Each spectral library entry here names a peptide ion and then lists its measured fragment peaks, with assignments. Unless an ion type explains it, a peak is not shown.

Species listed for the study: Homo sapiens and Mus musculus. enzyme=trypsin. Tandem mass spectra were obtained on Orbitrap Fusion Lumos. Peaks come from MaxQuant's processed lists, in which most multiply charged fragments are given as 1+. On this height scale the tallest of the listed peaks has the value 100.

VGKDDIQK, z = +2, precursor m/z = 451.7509
(101.0711) 4 "Imm-Q"
(129.1025) 58 "a2"
(130.0865) 15 "y1-NH3"
(147.1131) 21 "y1"
(157.0975) 5 "b2"
(186.1241) 20 "int(GK)"
(242.1505) 5 "int(IQ)"
(244.1305) 2 "int(KD)"
(257.1617) 9 "y2-H2O"
(258.1454) 16 "y2-NH3"
(275.1725) 11 "y2"
(301.1517) 5 "int(GKD)"
(344.1462) 8 "int(DDI)"
(359.1545) 7 "int(KDD)"
(382.2102) 2 "b4-H2O"
(388.2567) 13 "y3"
(400.2204) 6 "b4"
(416.1791) 13 "int(GKDD)"
(472.2397) 4 "int(KDDI)"
(497.2368) 3 "b5-H2O"
(503.2837) 11 "y4"
(515.2474) 15 "b5"
(601.2855) 6 "y5-NH3"
(618.3105) 44 "y5"
(628.3292) 14 "b6"
(729.3798) 11 "y6-NH3"
(746.4051) 22 "y6"
(756.3918) 3 "b7"
(785.4150) 4 "y7-H2O"
(786.4016) 14 "y7-NH3"
(803.4267) 100 "y7"
(902.4958) 16 "parent"
ID confidence: 0.99

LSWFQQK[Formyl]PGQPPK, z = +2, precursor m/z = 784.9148
(147.1129) 7 "y1"
(159.0915) 31 "Imm-W"
(226.1544) 5 "y2-H2O"
(244.1655) 18 "y2"
(323.2093) 6 "y3-H2O"
(341.2189) 100 "y3"
(369.1930) 14 "b3-H2O"
(413.2163) 7 "int(QQK[Formyl])"
(623.3529) 60 "y6"
(773.3624) 5 "b6-NH3"
(779.4414) 11 "y7"
(790.3832) 6 "b6"
(890.4702) 7 "y8-NH3"
(907.5034) 7 "y8"
(1018.5279) 11 "y9-NH3"
(1035.5648) 8 "y9"
(1182.6223) 16 "y10"
ID confidence: 0.90

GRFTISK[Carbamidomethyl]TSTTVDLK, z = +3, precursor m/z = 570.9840
(147.1131) 98 "y1"
(260.1980) 100 "y2"
(375.2249) 23 "y3"
(462.2513) 27 "b4"
(474.7661) 23 "b8 2+"
(518.2820) 24 "b9 2+"
(575.3370) 68 "b5"
(662.3655) 40 "b6"
(676.3934) 19 "y6"
(717.3823) 21 "b13-H2O 2+"
(763.4167) 47 "y7"
(847.4824) 29 "b7"
(864.4719) 35 "y8"
(1451.7543) 73 "b13"
ID confidence: 0.90